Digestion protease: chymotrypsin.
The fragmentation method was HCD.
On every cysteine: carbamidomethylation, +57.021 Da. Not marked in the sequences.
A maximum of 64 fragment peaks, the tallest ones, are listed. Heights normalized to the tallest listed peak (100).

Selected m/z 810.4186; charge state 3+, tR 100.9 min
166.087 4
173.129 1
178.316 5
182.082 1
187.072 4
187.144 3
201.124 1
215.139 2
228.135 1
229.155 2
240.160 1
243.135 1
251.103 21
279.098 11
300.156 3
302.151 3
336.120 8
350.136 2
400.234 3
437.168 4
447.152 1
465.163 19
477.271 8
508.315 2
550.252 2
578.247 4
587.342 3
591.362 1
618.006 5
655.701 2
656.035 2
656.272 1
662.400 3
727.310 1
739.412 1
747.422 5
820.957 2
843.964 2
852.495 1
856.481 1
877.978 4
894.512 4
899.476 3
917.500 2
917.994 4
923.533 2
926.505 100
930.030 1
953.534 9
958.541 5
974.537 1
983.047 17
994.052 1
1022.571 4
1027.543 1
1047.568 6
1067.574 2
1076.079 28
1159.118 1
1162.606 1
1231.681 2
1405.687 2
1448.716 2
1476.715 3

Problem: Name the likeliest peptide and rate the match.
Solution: DYGEIPNFPRSTVPGHAGRLVF
Reliability: high
Not ruled out: nothing close

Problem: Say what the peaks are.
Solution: 166.09 -> y1 | 591.36 -> y5 | 662.40 -> y6 | 400.23 -> y7²⁺ | 856.48 -> y8 | 953.53 -> y9 | 477.27 -> y9²⁺ | 747.42 -> y14²⁺ | 820.96 -> y15²⁺ | 877.98 -> y16²⁺ | 926.51 -> y17²⁺ | 983.05 -> y18²⁺ | 1047.57 -> y19²⁺ | 1076.08 -> y20²⁺ | 279.10 -> b2 | 336.12 -> b3 | 465.16 -> b4 | 578.25 -> b5 | 1476.72 -> b13 | 917.50 -> y17-H2O²⁺ | 917.99 -> y17-NH3²⁺ | 974.54 -> y18-NH3²⁺ | 1067.57 -> y20-NH3²⁺ | 447.15 -> b4-H2O | 251.10 -> a2 | 437.17 -> a4 | 550.25 -> a5 | 1448.72 -> a13 | 173.13 -> internal-TV-CO | 187.07 -> internal-GE | 201.12 -> internal-TV | 215.14 -> internal-EI-CO | 243.14 -> internal-EI | 300.16 -> internal-GEI | 350.14 -> internal-YGE

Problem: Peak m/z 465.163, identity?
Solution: m/z 465.163: b4, the first 4 residues (DYGE), charge 1+.

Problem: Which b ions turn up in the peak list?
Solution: b2, b3, b4, b5 and b13.